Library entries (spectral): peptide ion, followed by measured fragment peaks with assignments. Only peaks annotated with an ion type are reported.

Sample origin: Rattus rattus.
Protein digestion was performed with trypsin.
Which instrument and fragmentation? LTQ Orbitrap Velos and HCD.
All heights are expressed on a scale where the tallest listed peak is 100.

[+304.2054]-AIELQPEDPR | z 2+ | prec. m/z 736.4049
112.087=2 (R-NH3 immonium)
157.108=2 (y1-H2O)
158.092=5 (y1-NH3)
175.119=37 (y1)
243.136=2 (internal IE)
254.161=6 (y2-H2O)
255.145=12 (y2-NH3)
272.172=100 (y2)
305.209=2 (whole tag)
342.130=3 (internal PED)
348.252=2 (a1)
370.171=1 (y3-NH3)
376.247=28 (b1)
461.336=3 (a2)
489.330=8 (b2)
590.378=2 (a3)
618.374=13 (b3)
703.462=1 (a4)
731.457=3 (b4)
859.516=1 (b5)
Probability correct: 0.99

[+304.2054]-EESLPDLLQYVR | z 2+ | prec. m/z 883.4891
101.071=23 (Q immonium)
102.055=13 (E immonium)
136.076=52 (Y immonium)
158.092=24 (y1-NH3)
175.119=68 (y1)
257.161=16 (y2-NH3)
274.187=8 (y2)
280.166=10 (internal SLP-H2O)
298.176=13 (internal SLP)
305.209=9 (whole tag)
326.171=100 (internal LPD)
355.234=9 (internal LLQ)
434.252=48 (b1)
437.251=9 (y3)
439.254=14 (internal LPDL)
535.299=9 (a2)
563.294=22 (b2)
632.317=20 (b3-H2O)
650.327=22 (b3)
791.477=14 (y6)
Probability correct: 0.90